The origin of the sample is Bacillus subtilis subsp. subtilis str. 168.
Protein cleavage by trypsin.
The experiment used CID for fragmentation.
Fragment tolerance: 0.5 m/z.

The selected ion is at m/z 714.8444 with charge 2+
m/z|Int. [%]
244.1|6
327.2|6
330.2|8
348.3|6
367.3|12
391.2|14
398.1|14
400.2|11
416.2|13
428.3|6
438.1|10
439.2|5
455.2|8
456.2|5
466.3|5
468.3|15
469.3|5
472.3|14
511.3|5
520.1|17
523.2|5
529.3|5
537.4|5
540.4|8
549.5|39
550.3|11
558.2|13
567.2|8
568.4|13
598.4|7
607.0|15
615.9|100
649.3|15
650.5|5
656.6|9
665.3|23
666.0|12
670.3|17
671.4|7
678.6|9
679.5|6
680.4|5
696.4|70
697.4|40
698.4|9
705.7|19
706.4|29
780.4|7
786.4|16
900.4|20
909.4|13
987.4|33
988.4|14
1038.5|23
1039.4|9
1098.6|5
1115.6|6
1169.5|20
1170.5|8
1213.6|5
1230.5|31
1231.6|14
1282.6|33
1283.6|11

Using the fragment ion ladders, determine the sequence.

The precursor at m/z 714.8444, charge 2+, has a neutral mass of 1427.674 Da.

Reading the y ions from the C-terminus, with water plus a proton (19.018) as the start:
y ion 391.2: +372.2 = possibly W + W
y ion 520.1: +128.9 = E
y ion 649.3: +129.2 = E
y ion 786.4: +137.1 = H
y ion 900.4: +114.0 = N
y ion 987.4: +87.0 = S
y ion 1115.6: +128.2 = K/Q
y ion 1230.5: +114.9 = D
From the last y ion to the intact peptide (MH+): 198.2 = a gap, perhaps P + T, or V + V

b series (read from the N-terminus; start 1.007, a proton):
b ion 529.3: +528.3 = an open gap
b ion 780.4: +251.1 = a gap, perhaps H + N
b ion 909.4: +129.0 = E
b ion 1038.5: +129.1 = E
b ion 1169.5: +131.0 = M
b ion 1282.6: +113.1 = L/I
Taking water and the last b ion from MH+ leaves 128.1 = K/Q

From these steps alone: [gap 198.2]D(K/Q)SNHEEML(K/Q). L stands for leucine or isoleucine, which have the same mass.

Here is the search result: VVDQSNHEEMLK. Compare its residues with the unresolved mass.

VV weighs 198.137, for the gap of 198.2.
The whole peptide comes to 1427.671 Da, against 1427.674 measured.

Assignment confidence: very strong, 99%
Assigned peaks:
615.9	y10(2+)
987.4	y8
1282.6	b11
1230.5	y10
665.3	y11(2+)
1038.5	b9
900.4	y7
1169.5	b10
705.7	parent-18(2+)
520.1	y4
786.4	y6
649.3	y5
391.2	y3
1231.6	y10 M+1
988.4	y8 M+1
558.2	y9(2+)
909.4	b8
1283.6	b11 M+1
1039.4	b9 M+1
1170.5	b10 M+1
455.2	b8(2+)
780.4	b7
1115.6	y9
511.3	b5-18
529.3	b5
1213.6	y10-17
1098.6	y9-17
650.5	y5 M+1